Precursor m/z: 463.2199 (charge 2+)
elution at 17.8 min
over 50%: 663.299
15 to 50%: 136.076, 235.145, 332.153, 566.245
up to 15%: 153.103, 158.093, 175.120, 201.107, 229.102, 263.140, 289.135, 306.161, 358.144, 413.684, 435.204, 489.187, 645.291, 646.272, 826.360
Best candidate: VYPMEMR
Posterior probability: 0.99
Modified residues: none
Elemental formula: C40H64N10O11S2
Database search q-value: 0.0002
Source protein: Sulfate adenylyltransferase (sat, A0A8S0WL52)
Location: 261-267
Observed mass: 924.425 Da
Order taken from the database: none
Peak annotations: 136.076 -> Imm-Y, 158.093 -> y1-NH3, 175.120 -> y1, 201.107 -> int PM-CO, 229.102 -> int PM, 235.145 -> a2, 263.140 -> b2, 289.135 -> y2-NH3, 306.161 -> y2, 332.153 -> y5^2, 358.144 -> int PME, 413.684 -> y6^2, 435.204 -> y3, 489.187 -> int PMEM, 566.245 -> y4, 645.291 -> y5-H2O, 646.272 -> y5-NH3, 663.299 -> y5, 826.360 -> y6

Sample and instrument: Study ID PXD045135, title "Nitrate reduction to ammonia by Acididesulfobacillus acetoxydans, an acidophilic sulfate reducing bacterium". Source species: Acididesulfobacillus acetoxydans. Proteins were subjected to digestion with trypsin. Fragmentation was carried out by HCD, with Orbitrap Exploris 480 as the instrument.